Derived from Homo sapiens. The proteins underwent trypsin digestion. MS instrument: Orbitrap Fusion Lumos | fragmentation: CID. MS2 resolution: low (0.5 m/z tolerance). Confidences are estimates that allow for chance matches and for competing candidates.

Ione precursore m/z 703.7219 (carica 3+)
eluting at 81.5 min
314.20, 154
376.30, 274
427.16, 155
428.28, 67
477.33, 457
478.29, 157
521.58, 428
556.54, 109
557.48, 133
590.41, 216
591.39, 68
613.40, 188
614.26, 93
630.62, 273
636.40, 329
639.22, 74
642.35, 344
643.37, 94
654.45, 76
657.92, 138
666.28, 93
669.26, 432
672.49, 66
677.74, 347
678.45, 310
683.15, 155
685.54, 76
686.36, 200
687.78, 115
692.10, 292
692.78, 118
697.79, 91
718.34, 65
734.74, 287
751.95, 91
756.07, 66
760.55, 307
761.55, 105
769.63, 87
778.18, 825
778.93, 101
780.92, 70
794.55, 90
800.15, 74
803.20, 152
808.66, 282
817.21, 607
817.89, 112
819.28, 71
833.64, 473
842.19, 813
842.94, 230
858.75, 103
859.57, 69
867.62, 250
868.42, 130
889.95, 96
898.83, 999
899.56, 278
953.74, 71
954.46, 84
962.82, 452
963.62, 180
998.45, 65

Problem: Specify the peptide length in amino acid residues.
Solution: Residue count: 17.

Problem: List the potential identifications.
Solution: NAQLQSLELAHADQLTK[TMT6plex] (very strong, 99%)

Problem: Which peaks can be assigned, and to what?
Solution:
y_14++ 898.83
y_12++ 778.18
y_13++ 842.19
b_15++ 817.21
y_5 833.64
y_2 477.33
y_15++ 962.82
y_7++ 521.58
y_10++ 677.74
b_6 642.35
b_14++ 760.55
y_11++ 734.74
y_1 376.30
b_16++ 867.62
y_3 590.41
y_9++ 613.40
y_2 M+1 478.29
b_4 427.16
b_3 314.20
b_6 M+1 643.37
prec-H2O+++ 697.79
y_15-H2O++ 953.74
y_3 M+1 591.39
y_4 718.34